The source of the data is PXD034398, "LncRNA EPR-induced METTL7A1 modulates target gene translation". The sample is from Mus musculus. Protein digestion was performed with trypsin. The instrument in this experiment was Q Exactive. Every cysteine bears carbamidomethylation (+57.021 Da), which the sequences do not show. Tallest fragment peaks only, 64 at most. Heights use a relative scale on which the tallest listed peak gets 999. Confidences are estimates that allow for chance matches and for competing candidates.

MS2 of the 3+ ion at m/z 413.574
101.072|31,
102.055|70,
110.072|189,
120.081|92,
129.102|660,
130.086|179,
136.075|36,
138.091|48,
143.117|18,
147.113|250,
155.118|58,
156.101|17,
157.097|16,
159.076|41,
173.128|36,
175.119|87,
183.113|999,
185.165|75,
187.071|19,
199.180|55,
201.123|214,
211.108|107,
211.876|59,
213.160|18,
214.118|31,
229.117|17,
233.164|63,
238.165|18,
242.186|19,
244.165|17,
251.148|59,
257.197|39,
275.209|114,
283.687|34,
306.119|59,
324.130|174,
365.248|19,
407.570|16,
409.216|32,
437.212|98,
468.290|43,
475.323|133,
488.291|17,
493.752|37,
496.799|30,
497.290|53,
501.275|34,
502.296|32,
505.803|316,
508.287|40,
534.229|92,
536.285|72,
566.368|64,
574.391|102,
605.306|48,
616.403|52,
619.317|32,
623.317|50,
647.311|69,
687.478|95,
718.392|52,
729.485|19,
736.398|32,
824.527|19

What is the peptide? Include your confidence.
1. EVGEHLVSIKK	confident, 99%

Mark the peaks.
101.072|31 [?],
102.055|70 [a1],
110.072|189 [imm. H],
120.081|92 [?],
129.102|660 [y1-H2O],
130.086|179 [y1-NH3],
136.075|36 [?],
138.091|48 [?],
143.117|18 [?],
147.113|250 [y1],
155.118|58 [?],
156.101|17 [?],
157.097|16 [?],
159.076|41 [?],
173.128|36 [?],
175.119|87 [?],
183.113|999 [?],
185.165|75 [?],
187.071|19 [?],
199.180|55 [?],
201.123|214 [a2],
211.108|107 [b2-H2O],
211.876|59 [?],
213.160|18 [?],
214.118|31 [?],
229.117|17 [b2],
233.164|63 [?],
238.165|18 [y4++],
242.186|19 [?],
244.165|17 [?],
251.148|59 [?],
257.197|39 [y2-H2O],
275.209|114 [y2],
283.687|34 [?],
306.119|59 [GEH-H2O internal],
324.130|174 [GEH internal],
365.248|19 [?],
407.570|16 [precursor-H2O+++],
409.216|32 [?],
437.212|98 [GEHL internal],
468.290|43 [y8-H2O++],
475.323|133 [y4],
488.291|17 [?],
493.752|37 [?],
496.799|30 [y9-H2O++],
497.290|53 [y9-NH3++],
501.275|34 [?],
502.296|32 [?],
505.803|316 [y9++],
508.287|40 [?],
534.229|92 [b5-H2O],
536.285|72 [?],
566.368|64 [?],
574.391|102 [y5],
605.306|48 [?],
616.403|52 [?],
619.317|32 [?],
623.317|50 [?],
647.311|69 [b6-H2O],
687.478|95 [y6],
718.392|52 [?],
729.485|19 [?],
736.398|32 [?],
824.527|19 [y7]